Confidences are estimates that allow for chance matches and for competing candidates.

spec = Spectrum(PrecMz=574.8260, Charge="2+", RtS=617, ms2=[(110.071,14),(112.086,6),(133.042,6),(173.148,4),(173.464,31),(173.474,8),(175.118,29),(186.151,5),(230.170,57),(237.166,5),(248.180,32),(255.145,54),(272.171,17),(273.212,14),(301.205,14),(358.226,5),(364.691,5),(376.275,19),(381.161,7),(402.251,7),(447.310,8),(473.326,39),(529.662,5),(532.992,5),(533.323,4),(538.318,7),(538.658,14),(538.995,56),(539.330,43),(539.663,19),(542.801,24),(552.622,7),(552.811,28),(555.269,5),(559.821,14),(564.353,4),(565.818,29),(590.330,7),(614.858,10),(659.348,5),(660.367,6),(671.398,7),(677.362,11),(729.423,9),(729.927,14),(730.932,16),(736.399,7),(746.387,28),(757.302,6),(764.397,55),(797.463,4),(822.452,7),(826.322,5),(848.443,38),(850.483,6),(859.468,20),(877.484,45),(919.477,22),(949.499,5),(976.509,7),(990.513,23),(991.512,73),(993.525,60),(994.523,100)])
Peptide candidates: {"(+229.16)-ATSTSSLPR": 0.99}
PTMs: a TMT 6/10/11-plex tag on the N-terminus
Monoisotopic mass: 1147.6400 Da
Error: -2.2 ppm
Intensity explained: 36%
Backbone bonds with an ion: 8 of 8
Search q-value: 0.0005
Organism: Chaetomium thermophilum
Residues whose order the peaks leave open: none
Peak assignments: 112.086 (Imm-R-NH3), 175.118 (y1), 230.170 (whole tag), 255.145 (y2-NH3), 272.171 (y2), 273.212 (a1), 301.205 (b1), 402.251 (b2), 565.818 (prec-H2O 2+), 590.330 (b4), 659.348 (b5-H2O), 660.367 (y6), 677.362 (b5), 736.399 (a6), 746.387 (b6-H2O), 764.397 (b6), 848.443 (y8), 859.468 (b7-H2O), 877.484 (b7)

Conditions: This one is from Thermochaetoides thermophila. Sample conditions: strain: CGMCC 3.17990; material: mycelium; medium: CCM medium; time: 3 days growth; temperature: 30, 50 and 55 °C mixed in one TMT set; fraction: 11. enzyme=trypsin. The instrument in this experiment was Q Exactive Plus; ions were fragmented by HCD.